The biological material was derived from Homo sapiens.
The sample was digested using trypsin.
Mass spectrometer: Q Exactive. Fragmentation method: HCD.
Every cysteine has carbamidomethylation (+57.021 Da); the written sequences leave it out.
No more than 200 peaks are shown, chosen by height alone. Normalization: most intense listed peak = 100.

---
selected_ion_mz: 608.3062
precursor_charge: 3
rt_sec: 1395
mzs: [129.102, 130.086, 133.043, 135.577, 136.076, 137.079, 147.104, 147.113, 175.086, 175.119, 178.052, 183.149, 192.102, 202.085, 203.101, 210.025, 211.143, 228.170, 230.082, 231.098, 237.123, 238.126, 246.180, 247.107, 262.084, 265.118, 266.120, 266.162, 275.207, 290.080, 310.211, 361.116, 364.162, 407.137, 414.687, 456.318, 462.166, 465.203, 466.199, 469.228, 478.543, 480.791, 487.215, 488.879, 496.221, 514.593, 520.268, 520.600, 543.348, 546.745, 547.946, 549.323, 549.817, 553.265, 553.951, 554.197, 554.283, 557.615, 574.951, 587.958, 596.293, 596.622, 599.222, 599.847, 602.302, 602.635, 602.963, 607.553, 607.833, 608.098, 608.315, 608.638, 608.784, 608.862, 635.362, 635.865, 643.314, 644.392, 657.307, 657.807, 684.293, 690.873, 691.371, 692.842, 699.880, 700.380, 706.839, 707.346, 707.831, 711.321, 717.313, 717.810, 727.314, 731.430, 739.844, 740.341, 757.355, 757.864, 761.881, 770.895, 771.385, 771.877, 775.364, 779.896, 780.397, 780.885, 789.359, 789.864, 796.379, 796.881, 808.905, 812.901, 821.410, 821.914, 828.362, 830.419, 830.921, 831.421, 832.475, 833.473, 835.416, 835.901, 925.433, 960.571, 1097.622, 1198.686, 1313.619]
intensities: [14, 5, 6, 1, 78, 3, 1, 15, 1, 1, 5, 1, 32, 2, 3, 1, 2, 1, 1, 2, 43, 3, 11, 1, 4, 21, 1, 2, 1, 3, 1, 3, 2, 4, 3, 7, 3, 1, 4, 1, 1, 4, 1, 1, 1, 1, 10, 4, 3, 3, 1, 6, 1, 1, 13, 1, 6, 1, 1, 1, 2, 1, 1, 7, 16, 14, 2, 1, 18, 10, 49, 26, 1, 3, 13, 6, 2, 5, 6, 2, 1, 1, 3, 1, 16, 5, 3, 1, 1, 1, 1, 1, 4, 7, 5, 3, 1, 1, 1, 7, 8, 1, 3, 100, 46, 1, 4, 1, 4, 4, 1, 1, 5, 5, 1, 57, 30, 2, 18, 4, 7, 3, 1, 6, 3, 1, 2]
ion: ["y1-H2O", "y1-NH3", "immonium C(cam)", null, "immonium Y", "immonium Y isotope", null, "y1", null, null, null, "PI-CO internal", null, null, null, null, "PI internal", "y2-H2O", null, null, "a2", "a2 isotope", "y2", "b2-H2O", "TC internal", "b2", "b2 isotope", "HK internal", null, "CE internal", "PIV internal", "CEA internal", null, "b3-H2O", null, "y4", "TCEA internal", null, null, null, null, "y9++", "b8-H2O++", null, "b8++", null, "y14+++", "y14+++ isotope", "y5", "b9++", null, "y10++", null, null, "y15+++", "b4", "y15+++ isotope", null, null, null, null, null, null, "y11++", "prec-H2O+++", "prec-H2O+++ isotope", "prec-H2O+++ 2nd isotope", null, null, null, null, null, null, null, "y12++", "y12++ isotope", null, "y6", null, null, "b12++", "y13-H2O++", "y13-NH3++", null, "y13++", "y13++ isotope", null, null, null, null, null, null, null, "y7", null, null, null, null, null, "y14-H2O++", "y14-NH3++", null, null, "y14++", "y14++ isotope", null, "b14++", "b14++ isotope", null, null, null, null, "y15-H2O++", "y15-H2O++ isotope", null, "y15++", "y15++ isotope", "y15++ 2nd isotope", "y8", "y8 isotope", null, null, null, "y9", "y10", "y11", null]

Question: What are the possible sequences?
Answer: {"YTCEATHKTSTSPIVK": "99%"}